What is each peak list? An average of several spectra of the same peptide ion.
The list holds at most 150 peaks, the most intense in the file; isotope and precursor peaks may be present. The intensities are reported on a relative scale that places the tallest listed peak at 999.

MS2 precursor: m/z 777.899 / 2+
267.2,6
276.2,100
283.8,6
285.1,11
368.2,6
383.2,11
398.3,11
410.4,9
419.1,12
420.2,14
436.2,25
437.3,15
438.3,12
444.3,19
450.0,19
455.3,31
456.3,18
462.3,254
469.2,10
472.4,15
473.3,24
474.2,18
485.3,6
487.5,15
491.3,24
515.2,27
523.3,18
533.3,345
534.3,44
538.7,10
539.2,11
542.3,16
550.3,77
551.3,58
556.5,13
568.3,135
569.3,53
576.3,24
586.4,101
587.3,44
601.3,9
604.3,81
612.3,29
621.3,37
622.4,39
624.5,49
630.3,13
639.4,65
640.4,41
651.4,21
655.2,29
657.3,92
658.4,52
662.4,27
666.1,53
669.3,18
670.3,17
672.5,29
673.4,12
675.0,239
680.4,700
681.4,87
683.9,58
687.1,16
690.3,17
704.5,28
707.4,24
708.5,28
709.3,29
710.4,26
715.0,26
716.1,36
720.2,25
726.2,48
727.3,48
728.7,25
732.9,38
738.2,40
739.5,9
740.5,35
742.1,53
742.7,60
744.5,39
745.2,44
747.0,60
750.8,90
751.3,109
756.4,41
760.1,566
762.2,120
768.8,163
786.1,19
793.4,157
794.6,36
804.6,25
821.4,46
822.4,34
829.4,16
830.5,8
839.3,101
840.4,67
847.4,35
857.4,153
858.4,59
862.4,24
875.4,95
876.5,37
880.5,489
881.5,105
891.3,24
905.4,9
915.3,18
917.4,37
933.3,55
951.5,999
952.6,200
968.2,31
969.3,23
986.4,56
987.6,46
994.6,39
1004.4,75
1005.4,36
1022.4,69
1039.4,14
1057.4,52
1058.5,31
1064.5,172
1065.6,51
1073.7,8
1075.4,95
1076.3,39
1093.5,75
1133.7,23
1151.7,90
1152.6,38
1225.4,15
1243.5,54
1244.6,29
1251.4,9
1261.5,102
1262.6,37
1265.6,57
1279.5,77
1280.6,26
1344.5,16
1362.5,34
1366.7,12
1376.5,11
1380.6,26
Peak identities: 276.2 y2+, 462.3 y3+, 533.3 y4+, 680.4 y5+, 793.4 y6+, 880.5 y7+, 951.5 y8+, 1064.5 y9+, 1151.7 y10+, 1265.6 y11+, 491.3 b5+, 604.3 b6+, 875.4 b9+, 1093.5 b11+, 1380.6 b13+, 662.4 y5-H2O+, 1133.7 y10-H2O+, 675.0 y12-H2O++, 473.3 b5-H2O+, 586.4 b6-H2O+, 657.3 b7-H2O+, 857.4 b9-H2O+, 768.8 p-H2O++, 534.3 y4+ 13C, 681.4 y5+ 13C, 794.6 y6+ 13C, 876.5 b9+ 13C, 881.5 y7+ 13C, 952.6 y8+ 13C, 1152.6 y10+ 13C
Putative IDs:
1) TSTNSIASIFAWTR 0.99
Modifications: none
Elemental formula: C69H107N19O22
Theoretical neutral mass: 1553.7838 Da
Matched intensity: 52%
From protein: Probable isocitrate dehydrogenase [NADP], mitochondrial (idp1, O14254)
Residues: 356-369
Order not shown by the fragments: T1-T3

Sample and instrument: The sample analysed here came from Schizosaccharomyces pombe. The fragmentation method was CID. Fragment m/z values are accurate only to about 0.5.